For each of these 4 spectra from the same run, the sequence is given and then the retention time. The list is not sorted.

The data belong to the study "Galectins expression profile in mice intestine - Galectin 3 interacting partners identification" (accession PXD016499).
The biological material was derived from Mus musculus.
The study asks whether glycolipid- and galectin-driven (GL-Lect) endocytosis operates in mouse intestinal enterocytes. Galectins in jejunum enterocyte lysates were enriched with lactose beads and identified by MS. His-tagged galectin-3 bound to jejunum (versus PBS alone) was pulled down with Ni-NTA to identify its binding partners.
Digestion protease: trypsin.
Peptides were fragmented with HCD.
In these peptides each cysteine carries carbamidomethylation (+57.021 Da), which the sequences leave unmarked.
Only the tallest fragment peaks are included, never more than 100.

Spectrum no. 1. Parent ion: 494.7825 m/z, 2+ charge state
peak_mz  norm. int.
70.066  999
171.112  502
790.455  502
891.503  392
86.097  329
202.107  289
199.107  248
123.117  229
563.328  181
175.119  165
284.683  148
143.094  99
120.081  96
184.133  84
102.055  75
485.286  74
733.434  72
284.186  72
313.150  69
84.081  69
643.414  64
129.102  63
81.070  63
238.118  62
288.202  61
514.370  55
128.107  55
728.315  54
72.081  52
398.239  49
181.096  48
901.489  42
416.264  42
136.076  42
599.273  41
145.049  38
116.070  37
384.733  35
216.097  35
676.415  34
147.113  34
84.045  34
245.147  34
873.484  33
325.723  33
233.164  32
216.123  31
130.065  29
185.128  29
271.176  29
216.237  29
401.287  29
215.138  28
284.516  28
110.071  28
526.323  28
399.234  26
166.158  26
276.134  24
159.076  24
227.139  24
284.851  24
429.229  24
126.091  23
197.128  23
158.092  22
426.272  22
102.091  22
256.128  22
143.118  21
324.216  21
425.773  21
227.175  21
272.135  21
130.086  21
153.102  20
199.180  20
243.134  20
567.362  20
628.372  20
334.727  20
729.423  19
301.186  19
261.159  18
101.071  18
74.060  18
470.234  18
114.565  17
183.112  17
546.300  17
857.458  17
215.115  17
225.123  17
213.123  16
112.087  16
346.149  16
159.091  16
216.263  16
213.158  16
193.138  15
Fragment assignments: 175.119: y1; 288.202: y2; 416.264: y3; 563.328: y4; 676.415: y5; 733.434: y6; 790.455: y7; 891.503: y8; 199.107: b2; 256.128: b3; 313.150: b4; 158.092: y1-NH3; 271.176: y2-NH3; 399.234: y3-NH3; 546.300: y4-NH3; 181.096: b2-H2O; 238.118: b3-H2O; 171.112: a2; 159.076: internal TG; 216.097: internal TGG; 233.164: internal IF-CO; 261.159: internal IF; 276.134: internal FQ; 70.066: imm(P); 74.060: imm(T); 84.045: imm(Q-NH3); 86.097: imm(L/I); 101.071: imm(Q); 112.087: imm(R-NH3); 120.081: imm(F)
Peptide call: PTGGIFQLR
Certainty: 99%
Elution time: 85.0 minutes

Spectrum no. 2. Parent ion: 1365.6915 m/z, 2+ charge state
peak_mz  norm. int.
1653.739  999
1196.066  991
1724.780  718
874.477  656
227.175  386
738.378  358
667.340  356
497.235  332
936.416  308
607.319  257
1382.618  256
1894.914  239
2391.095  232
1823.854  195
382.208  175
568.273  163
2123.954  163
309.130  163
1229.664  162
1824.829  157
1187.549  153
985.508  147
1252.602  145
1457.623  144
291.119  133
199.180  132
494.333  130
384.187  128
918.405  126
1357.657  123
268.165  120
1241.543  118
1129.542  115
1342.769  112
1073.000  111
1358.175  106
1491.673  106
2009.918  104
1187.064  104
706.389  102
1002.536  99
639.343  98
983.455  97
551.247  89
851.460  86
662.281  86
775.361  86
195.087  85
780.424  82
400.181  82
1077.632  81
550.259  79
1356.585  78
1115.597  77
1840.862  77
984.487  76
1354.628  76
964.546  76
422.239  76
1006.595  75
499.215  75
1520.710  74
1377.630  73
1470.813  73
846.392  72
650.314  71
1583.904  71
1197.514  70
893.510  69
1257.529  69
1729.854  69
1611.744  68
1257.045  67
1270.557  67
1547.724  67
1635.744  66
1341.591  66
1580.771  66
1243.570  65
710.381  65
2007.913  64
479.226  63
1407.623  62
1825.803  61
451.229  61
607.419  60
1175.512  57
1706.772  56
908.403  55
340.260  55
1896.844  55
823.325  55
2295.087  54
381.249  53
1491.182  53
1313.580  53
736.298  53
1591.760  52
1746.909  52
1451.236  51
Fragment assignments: 384.187: y3; 499.215: y4; 662.281: y5; 775.361: y6; 846.392: y7; 983.455: y8; 1241.543: y10; 1356.585: y11; 1457.623: y12; 1653.739: y14; 1724.780: y15; 1823.854: y16; 2009.918: y18; 2123.954: y19; 2391.095: y22; 1196.066: y22++; 1252.602: y23++; 227.175: b2; 340.260: b3; 494.333: b5; 607.419: b6; 1006.595: b10; 1077.632: b11; 1635.744: y14-H2O; 1706.772: y15-H2O; 1187.064: y22-H2O++; 1187.549: y22-NH3++; 199.180: a2; 268.165: internal IPG; 381.249: internal LIPG; 382.208: internal PGIN; 400.181: internal GIND; 451.229: internal EHAL; 497.235: internal PGIND; 568.273: internal PGINDA
Peptide call: ILIPGINDAVAPVTDEEHALYDHID
Certainty: 99%
Elution time: 104.4 minutes

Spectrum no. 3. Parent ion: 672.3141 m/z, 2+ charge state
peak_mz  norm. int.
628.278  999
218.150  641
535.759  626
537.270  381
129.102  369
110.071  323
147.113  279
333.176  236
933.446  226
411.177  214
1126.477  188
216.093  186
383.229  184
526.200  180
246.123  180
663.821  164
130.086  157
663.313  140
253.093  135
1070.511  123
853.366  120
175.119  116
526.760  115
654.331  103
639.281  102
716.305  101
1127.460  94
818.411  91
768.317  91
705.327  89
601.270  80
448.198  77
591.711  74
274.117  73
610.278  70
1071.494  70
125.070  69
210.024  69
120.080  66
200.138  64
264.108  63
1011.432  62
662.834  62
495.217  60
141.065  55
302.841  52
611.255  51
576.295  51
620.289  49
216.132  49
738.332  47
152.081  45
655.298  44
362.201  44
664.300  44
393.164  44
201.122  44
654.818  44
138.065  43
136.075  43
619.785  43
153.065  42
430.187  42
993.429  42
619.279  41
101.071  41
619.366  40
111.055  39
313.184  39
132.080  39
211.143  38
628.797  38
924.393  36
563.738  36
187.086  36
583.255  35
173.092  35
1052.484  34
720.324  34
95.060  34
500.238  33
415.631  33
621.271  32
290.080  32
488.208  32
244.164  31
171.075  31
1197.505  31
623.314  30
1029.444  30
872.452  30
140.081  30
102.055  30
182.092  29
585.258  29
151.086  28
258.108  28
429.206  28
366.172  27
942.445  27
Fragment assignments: 147.113: y1; 218.150: y2; 333.176: y3; 448.198: y4; 576.295: y5; 705.327: y6; 818.411: y7; 933.446: y8; 1070.511: y9; 535.759: y9++; 628.797: y10++; 274.117: b2; 411.177: b3; 526.200: b4; 639.281: b5; 768.317: b6; 1011.432: b8; 1126.477: b9; 563.738: b9++; 1197.505: b10; 129.102: y1-H2O; 130.086: y1-NH3; 200.138: y2-H2O; 201.122: y2-NH3; 430.187: y4-H2O; 1052.484: y9-H2O; 526.760: y9-H2O++; 619.785: y10-H2O++; 620.289: y10-NH3++; 393.164: b3-H2O; 621.271: b5-H2O; 993.429: b8-H2O; 246.123: a2; 663.313: precursor-H2O++; 253.093: internal HD; 366.172: internal HDI; 495.217: internal HDIE; 102.055: imm(E); 110.071: imm(H); 663.821: precursor-H2O++ iso1
Peptide call: SWHDIEKDN[+0.9840]AK
Certainty: 99%
Elution time: 25.5 minutes

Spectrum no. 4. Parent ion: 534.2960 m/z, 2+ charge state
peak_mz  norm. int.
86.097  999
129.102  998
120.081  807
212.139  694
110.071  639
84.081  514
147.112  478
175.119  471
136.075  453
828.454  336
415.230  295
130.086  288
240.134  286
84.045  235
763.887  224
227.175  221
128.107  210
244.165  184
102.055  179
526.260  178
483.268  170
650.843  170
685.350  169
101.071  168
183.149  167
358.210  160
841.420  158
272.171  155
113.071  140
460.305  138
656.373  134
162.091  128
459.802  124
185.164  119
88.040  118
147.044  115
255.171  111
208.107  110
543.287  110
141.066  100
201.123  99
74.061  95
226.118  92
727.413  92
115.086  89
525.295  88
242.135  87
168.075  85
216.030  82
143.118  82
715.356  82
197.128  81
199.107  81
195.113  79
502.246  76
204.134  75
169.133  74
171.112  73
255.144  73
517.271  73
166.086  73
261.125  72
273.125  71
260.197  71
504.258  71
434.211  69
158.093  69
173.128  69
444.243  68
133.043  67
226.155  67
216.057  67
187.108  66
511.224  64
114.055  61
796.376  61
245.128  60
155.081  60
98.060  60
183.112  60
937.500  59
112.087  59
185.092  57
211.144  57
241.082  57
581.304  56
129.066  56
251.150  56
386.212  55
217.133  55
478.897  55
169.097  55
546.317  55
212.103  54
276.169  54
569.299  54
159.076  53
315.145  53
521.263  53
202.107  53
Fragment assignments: 147.112: y1; 204.134: y2; 358.210: y4; 415.230: y5; 543.287: y6; 656.373: y7; 727.413: y8; 828.454: y9; 141.066: b1; 240.134: b2; 525.295: b5; 129.102: y1-H2O; 130.086: y1-NH3; 187.108: y2-NH3; 526.260: y6-NH3; 113.071: a1; 212.139: a2; 212.103: internal GPG; 74.061: imm(T); 84.045: imm(Q-NH3); 84.081: imm(K-NH3); 86.097: imm(L/I); 101.071: imm(Q)
Peptide call: [+26.0157]-NVTAIQGPGGK
Certainty: 85%
Elution time: 49.8 minutes